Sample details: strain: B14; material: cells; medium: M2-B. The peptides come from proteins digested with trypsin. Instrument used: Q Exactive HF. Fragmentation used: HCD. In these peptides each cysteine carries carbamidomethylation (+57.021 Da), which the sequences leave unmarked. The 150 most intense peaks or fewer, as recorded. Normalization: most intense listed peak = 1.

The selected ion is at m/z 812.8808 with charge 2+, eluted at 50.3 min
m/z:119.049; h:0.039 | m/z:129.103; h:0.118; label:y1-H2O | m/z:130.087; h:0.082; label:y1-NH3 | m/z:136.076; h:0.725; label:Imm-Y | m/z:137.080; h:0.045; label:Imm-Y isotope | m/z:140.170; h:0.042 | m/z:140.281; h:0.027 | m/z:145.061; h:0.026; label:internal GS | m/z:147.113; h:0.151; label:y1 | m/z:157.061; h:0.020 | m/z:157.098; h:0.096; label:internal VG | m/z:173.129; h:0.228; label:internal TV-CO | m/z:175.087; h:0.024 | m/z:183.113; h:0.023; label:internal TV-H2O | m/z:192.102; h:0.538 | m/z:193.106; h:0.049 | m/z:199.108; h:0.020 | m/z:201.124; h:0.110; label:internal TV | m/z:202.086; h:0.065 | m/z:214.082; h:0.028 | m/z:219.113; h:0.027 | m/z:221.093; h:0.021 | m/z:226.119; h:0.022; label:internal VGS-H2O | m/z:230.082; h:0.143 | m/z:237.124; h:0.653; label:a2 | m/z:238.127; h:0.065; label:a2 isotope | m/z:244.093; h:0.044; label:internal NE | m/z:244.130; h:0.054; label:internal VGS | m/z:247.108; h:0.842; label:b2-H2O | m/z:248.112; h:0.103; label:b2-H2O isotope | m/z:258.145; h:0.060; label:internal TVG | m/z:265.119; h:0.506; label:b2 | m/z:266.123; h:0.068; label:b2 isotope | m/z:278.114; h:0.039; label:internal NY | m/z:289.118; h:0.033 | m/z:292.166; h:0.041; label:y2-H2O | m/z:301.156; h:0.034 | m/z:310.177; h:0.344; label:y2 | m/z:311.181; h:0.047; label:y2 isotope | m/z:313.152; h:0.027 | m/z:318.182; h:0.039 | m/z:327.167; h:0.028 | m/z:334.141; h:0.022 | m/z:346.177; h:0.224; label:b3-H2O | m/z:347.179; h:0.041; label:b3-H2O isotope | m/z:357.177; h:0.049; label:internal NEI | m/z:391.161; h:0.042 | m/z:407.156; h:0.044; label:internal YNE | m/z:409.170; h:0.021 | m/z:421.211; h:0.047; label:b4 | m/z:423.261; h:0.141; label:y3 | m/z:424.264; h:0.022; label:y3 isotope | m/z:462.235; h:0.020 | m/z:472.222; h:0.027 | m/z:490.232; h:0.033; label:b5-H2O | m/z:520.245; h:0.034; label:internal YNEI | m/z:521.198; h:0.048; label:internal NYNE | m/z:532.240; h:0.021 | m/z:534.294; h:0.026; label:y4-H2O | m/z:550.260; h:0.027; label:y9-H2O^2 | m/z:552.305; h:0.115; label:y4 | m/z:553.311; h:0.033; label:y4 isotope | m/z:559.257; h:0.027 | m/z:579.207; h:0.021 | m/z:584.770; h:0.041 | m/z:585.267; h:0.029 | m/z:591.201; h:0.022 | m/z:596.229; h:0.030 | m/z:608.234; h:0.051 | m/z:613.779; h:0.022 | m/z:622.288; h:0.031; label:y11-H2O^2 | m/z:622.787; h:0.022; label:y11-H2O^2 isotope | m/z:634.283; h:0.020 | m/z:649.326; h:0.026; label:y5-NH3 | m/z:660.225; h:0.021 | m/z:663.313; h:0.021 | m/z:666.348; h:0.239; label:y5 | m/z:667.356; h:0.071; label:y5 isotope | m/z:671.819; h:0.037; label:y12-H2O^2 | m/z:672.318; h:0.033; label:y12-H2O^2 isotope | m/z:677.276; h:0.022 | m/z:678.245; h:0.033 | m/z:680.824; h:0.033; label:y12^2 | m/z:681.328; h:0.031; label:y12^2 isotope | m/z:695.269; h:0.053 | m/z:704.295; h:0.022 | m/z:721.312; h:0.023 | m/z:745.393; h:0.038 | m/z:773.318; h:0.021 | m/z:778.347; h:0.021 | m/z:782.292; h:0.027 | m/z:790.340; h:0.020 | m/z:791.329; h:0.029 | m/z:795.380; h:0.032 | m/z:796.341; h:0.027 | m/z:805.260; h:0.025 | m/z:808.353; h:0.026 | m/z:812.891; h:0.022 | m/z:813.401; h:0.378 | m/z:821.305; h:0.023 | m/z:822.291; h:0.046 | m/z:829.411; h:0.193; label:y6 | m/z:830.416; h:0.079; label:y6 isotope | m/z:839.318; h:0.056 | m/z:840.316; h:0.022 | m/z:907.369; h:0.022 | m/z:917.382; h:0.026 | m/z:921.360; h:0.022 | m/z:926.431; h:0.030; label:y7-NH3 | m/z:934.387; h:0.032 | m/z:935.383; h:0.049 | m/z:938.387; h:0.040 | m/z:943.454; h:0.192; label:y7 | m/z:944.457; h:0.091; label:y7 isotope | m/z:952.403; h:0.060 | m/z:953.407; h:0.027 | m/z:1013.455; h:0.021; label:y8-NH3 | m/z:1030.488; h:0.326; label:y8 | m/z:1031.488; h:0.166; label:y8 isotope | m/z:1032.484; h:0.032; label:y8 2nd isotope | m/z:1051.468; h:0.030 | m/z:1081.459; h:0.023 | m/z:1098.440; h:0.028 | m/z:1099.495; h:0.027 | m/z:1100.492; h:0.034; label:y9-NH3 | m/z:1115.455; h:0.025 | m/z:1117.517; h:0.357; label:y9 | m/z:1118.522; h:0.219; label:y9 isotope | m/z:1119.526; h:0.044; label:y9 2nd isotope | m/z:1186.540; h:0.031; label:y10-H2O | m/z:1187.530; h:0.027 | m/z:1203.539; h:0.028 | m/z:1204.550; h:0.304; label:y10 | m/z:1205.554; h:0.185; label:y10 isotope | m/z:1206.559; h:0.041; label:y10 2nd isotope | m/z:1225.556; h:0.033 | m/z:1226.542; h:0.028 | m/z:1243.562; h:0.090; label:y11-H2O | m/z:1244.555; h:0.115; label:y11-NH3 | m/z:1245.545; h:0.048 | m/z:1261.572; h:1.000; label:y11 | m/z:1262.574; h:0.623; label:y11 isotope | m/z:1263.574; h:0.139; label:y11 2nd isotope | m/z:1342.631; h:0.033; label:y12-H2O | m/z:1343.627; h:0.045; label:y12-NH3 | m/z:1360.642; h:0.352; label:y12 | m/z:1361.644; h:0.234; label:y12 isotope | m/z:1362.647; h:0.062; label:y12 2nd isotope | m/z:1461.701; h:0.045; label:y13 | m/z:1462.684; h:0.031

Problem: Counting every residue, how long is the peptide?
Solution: 14 residues long.

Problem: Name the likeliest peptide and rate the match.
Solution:
- YTVGSSSNYNEIYK, 99%

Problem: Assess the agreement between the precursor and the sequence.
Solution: We calculate m/z 812.8781, so the error is +3.3 ppm.

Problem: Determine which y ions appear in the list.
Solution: y1, y2, y3, y4, y5, y6, y7, y8, y9, y10, y11, y12 and y13.

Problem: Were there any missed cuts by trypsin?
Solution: None.